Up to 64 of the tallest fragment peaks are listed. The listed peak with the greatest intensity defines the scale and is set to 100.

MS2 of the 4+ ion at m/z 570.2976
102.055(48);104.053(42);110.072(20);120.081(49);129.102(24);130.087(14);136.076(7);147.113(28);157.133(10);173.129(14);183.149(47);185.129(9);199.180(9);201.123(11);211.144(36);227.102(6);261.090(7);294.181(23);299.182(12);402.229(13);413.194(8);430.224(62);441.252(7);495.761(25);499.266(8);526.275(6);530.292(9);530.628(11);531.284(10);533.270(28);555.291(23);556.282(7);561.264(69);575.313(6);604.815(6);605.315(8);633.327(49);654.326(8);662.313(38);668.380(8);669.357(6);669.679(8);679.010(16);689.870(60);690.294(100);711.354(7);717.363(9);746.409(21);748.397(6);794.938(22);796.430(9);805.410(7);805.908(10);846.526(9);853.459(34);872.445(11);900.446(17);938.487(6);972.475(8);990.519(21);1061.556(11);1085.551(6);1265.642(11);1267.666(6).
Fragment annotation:
147.113: y1 +K
294.181: y2 +F
441.252: y3 +F
555.291: y4 +N
668.380: y5 +I
796.430: y6 +Q
853.459: y7 +G
990.519: y8 +H
495.761: y8 2+
1061.556: y9 +A
531.284: y9 2+
604.815: y10 2+ +F
1265.642: y11 +G
633.327: y11 2+
689.870: y12 2+ +I
746.409: y13 2+ +L
794.938: y14 2+ +P
530.292: y14 3+
299.182: b3 +RAA
430.224: b4 +M
561.264: b5 +M
900.446: b8 +EPL
805.908: b15 2+
711.354: b19 3+
129.102: y1-H2O
130.087: y1-NH3
413.194: b4-NH3
402.229: a4
533.270: a5
872.445: a8
183.149: PL-CO internal
211.144: PL internal
227.102: EP internal
261.090: ME internal
102.055: imm E
104.053: imm M
110.072: imm H
120.081: imm F
530.628: y14 3+ iso1
605.315: y10 2+ iso1
Leading candidate: RAAMMEPLIGFAHGQINFFK - firm, 99%
Share of listed intensity explained: 74%
Bonds covered: 17 of 19
Protein: DCC-interacting protein 13-beta (Appl2, Q8K3G9)
Protein positions: 193-212
Organism: Mus musculus

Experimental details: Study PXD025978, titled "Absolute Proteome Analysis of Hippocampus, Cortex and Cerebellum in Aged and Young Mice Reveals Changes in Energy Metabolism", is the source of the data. Biological source: Mus musculus. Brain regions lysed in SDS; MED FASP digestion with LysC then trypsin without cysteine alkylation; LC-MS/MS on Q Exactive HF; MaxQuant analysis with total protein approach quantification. Sample conditions: strain: C57BL/10J; extract: SDS lysate, MED FASP LysC and trypsin digest. The peptides come from proteins digested with trypsin. Tandem mass spectra were obtained on Q Exactive HF by means of HCD fragmentation.